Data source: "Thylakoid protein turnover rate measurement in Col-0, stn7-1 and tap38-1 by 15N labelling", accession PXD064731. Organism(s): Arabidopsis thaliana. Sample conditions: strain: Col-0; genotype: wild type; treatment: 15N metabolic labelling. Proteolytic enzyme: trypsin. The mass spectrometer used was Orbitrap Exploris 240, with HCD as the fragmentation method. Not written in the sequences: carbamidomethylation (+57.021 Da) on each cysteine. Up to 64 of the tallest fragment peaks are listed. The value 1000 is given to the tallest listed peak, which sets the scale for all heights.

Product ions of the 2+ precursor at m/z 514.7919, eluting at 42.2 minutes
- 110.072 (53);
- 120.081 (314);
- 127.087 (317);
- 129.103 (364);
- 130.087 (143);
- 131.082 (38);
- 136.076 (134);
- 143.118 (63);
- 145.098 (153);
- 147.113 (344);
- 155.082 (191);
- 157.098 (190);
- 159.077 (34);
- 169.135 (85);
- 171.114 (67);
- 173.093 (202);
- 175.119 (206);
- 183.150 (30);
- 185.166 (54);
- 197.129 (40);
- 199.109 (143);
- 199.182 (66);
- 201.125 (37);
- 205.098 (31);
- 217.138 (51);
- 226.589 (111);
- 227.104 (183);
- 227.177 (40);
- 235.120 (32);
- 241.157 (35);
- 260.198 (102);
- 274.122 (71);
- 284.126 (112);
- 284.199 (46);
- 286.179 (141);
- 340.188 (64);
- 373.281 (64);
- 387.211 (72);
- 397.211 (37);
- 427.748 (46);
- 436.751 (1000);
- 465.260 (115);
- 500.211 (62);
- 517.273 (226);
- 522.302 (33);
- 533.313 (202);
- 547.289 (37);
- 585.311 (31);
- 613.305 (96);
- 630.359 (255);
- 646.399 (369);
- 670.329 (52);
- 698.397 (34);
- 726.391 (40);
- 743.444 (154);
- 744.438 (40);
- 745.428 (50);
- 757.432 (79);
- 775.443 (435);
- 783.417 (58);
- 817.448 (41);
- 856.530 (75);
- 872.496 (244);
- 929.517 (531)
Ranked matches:
#1 VGPEICLLK (confidence 0.99)
Mods: only the fixed ones; Mass error: -4.2 ppm; Intensity explained: 65%; Bond coverage: 8 of 8; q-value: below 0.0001; Neutral mass: 1027.569 Da
What each peak is: y1 = 147.113 | y2 = 260.198 | y3 = 373.281 | y4 = 533.313 | y5 = 646.399 | y6 = 775.443 | y7 = 872.496 | y7++ = 436.751 | y8 = 929.517 | y8++ = 465.260 | b2 = 157.098 | y1-NH3 = 130.087 | y6-H2O = 757.432 | y7-H2O++ = 427.748 | a2 = 129.103 | internal-GP-CO = 127.087 | internal-GP = 155.082 | internal-PE-CO = 199.109 | internal-LL-CO = 199.182 | internal-PE = 227.104 | internal-LL = 227.177 | internal-IC = 274.122 | internal-GPE = 284.126 | internal-PEI = 340.188 | internal-ICL = 387.211 | internal-GPEI = 397.211 | internal-PEICL = 613.305 | internal-PEICLL = 726.391
Likely co-fragmented peptide: TALLLGAVDR, 2+, precursor 514.81. Ions: b2 = 173.093 | y1 = 175.119 | b3 = 286.179 | y5 = 517.273 | y6 = 630.359 | y7 = 743.444 | y8 = 856.530